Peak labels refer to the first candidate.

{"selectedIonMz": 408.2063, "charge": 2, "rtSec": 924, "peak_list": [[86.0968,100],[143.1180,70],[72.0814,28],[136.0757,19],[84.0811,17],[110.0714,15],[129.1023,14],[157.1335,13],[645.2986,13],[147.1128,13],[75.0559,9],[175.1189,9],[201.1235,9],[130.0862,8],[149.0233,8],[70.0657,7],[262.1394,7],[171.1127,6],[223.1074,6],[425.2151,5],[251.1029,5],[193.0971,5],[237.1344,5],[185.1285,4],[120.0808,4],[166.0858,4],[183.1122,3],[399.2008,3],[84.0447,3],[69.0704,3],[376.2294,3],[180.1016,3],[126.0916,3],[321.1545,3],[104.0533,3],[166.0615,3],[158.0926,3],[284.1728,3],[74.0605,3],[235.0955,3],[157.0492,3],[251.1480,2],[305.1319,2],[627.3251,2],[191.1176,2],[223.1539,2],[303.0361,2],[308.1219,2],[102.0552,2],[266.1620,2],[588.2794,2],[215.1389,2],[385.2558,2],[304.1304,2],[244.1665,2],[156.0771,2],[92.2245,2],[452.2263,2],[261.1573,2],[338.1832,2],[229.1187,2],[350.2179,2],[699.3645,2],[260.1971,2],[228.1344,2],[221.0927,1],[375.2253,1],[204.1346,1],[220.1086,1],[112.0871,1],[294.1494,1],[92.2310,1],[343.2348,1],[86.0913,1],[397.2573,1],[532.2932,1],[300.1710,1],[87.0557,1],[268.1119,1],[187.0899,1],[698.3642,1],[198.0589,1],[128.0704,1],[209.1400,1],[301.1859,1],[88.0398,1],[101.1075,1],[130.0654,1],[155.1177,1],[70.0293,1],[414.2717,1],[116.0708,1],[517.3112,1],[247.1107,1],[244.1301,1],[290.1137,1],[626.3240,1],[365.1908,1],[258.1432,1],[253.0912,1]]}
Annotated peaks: 175.1189 -> y1+, 338.1832 -> y2+, 425.2151 -> y3+, 588.2794 -> y4+, 645.2986 -> y5+, 171.1127 -> b2+, 228.1344 -> b3+, 158.0926 -> y1-NH3+, 321.1545 -> y2-NH3+, 143.1180 -> a2+, 399.2008 -> precursor-H2O++, 193.0971 -> GY-CO internal, 221.0927 -> GY internal, 223.1074 -> YS-CO internal, 251.1029 -> YS internal, 290.1137 -> GYS-H2O internal, 308.1219 -> GYS internal, 86.0968 -> immonium L/I, 112.0871 -> immonium R-NH3, 136.0757 -> immonium Y
Proposed peptide: GIGYSYR
Probability correct: 0.50
Other possibilities: none of these, 0.50
Neutral mass: 814.398 Da

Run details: The sample comes from Drosophila melanogaster. Sample conditions: material: larval hemolymph; genotype: fat body Mgat2-V5-TurboID (Golgi-targeted); treatment: wing disc ablation. The digestion used trypsin. The spectra come from Q Exactive, and fragmentation was by HCD.